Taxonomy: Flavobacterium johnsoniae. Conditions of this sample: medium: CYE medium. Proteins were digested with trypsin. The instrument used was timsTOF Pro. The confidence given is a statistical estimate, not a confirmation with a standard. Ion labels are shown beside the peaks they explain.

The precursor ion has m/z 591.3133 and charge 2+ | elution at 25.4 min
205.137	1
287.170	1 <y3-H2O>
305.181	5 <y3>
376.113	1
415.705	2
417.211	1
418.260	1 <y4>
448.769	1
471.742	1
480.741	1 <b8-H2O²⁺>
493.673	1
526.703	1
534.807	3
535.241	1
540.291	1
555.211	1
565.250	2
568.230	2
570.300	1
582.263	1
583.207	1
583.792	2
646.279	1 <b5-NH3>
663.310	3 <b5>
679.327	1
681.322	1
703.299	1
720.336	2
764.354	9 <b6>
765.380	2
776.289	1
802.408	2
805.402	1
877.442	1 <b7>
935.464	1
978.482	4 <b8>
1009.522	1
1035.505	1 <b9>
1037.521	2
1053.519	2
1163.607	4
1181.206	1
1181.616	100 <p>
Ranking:
1) DRYEVTITGK, probability 99%
Bonds covered: 5 of 9
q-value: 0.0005
Organism: Flavobacterium johnsoniae
Measured neutral mass: 1180.612 Da
Order not fixed by the main ion series: D1-V5